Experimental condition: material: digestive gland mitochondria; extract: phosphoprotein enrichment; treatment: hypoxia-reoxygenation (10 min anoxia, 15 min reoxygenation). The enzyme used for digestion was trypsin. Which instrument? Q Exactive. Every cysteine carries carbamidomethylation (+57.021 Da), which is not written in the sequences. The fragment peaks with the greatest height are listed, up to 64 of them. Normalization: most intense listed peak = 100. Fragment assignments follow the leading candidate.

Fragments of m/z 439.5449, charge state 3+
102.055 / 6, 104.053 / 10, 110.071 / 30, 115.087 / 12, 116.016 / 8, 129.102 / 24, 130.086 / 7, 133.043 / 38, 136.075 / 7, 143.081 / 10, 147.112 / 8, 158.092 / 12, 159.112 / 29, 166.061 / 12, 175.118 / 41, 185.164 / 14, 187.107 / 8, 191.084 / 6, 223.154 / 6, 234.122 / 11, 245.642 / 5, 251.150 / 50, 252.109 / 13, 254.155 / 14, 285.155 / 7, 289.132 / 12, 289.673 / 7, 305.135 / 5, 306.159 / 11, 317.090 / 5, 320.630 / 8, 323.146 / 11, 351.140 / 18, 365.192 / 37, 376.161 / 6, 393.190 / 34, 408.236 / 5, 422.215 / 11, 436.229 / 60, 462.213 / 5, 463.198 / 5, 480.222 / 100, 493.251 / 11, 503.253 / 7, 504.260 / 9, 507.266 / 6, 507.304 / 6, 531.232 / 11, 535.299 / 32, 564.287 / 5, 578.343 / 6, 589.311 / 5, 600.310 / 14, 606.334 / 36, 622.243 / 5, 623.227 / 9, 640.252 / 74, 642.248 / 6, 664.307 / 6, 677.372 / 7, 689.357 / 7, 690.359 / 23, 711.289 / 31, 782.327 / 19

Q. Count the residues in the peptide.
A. 12 residues.

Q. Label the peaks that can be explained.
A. y1 175.12, y2 306.16, y3 393.19, y4 480.22, y5 640.25, y5^2+ 320.63, y6 711.29, y7 782.33, b2 251.15, b3 365.19, b4 436.23, b5 535.30, b6 606.33, b7 677.37, y1-NH3 158.09, y2-NH3 289.13, y3-NH3 376.16, y4-H2O 462.21, y4-NH3 463.20, y5-H2O 622.24, y5-NH3 623.23, b6-NH3 589.31, a2 223.15, a4 408.24, a5 507.30, a6 578.34, internal AA-CO 115.09, internal AA 143.08, internal HN 252.11, internal NAV 285.16, internal HNA 323.15, internal HNAV 422.22, imm M 104.05, imm H 110.07, imm C(cam) 133.04

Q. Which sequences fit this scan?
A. IHNAVAACSSMR
Assignment confidence: 99%